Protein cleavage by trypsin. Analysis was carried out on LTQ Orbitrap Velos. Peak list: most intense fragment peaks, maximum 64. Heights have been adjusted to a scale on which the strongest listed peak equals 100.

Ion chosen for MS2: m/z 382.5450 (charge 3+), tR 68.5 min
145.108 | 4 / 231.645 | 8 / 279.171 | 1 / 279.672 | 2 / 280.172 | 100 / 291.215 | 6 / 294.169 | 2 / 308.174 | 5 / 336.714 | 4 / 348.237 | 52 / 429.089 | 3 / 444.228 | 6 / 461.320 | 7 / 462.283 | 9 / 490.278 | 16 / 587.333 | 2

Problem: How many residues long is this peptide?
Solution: 7 residues in total.

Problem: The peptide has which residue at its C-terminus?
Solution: Lysine (K).

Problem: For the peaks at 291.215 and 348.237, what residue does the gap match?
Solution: The gap is 57.022, which matches glycine (G), residue mass 57.021.

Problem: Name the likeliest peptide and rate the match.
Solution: (itraq4)-YLS(ph)PLGK(itraq4)
Probability: 99%
Also possible: none close

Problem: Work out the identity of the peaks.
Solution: 145.108 intact tag, 280.172 a1, 291.215 y1, 308.174 b1, 348.237 y2, 461.320 y3, 490.278 b3-H3PO4, 587.333 b4-H3PO4

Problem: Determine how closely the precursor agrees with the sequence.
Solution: A theoretical m/z of 382.5452 puts the error at -0.5 ppm.

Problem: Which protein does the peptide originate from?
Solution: ATPase family AAA domain-containing protein 5 (ATAD5, Q96QE3), residues 42 to 48.